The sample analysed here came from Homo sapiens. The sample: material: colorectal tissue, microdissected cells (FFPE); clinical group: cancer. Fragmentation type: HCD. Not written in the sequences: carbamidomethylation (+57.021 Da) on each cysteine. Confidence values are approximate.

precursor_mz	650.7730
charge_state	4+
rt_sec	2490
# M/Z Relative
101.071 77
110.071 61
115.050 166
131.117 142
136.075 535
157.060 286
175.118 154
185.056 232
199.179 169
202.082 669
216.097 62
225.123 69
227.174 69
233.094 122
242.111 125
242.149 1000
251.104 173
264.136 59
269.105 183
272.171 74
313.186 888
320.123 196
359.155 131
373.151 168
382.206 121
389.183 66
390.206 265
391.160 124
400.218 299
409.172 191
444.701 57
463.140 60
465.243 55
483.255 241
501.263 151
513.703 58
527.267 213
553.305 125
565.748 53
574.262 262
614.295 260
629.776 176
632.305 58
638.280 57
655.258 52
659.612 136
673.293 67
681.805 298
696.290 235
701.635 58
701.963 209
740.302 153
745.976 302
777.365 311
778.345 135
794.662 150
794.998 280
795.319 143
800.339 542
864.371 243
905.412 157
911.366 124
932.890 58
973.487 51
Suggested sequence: SNYDQQHDSYSQNQQSYHSQR
Estimated confidence: 0.99
Mods: none
Elemental formula: C106H150N36O42
Calculated mass: 2599.0708 Da
Mass error: -3.0 ppm
Share of listed intensity explained: 40%
Species: Homo sapiens
Precursor neutral mass: 2599.063 Da
Marked peaks:
202.082,b2
800.339,y19+++
136.075,Imm-Y
777.365,y6
745.976,y18+++
681.805,y11++
390.206,y3
574.262,y9++
864.371,y14++
185.056,b2-NH3
527.267,y4
629.776,y10-NH3++
905.412,y7
175.118,y1
101.071,Imm-Q
673.293,y5-NH3
389.183,y6++
110.071,Imm-H
463.140,b4-NH3
264.136,y4++
932.890,y15++
638.280,y10++
444.701,y7-NH3++
565.748,y9-NH3++